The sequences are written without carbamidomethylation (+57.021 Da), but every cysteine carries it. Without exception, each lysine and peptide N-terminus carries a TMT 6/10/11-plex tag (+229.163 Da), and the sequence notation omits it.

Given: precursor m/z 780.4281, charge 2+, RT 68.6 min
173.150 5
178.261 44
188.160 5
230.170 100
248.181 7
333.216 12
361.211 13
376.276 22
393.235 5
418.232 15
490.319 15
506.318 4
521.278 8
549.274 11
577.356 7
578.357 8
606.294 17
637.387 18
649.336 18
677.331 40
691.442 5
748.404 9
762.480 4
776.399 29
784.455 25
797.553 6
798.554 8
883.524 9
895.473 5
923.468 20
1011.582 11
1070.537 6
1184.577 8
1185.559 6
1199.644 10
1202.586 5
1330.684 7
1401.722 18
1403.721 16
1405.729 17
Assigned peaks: 376.276 -> y(1)+; 490.319 -> y(2)+; 637.387 -> y(3)+; 784.455 -> y(4)+; 883.524 -> y(5)+; 1011.582 -> y(7)+; 1199.644 -> y(9)+; 361.211 -> b(1)+; 418.232 -> b(2)+; 549.274 -> b(3)+; 606.294 -> b(4)+; 677.331 -> b(5)+; 776.399 -> b(6)+; 923.468 -> b(7)+; 1070.537 -> b(8)+; 1184.577 -> b(9)+; 333.216 -> a(1)+; 521.278 -> a(3)+; 649.336 -> a(5)+; 748.404 -> a(6)+; 895.473 -> a(7)+; 230.170 -> cleaved tag
Plausible peptides:
1) MGMGAVFFNK 0.99
Matched intensity: 70%
Order not shown by the fragments: none

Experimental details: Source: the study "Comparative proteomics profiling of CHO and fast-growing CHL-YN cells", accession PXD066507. Species: Cricetulus griseus. Sample conditions: tmt channels: CHO-K1-IgG cells, CHL-YN-IgG cells, lung tissue (triplicates); fraction: 23. The proteins had been digested by trypsin. The fragmentation method was HCD, and the measurements were made on Orbitrap Fusion Lumos.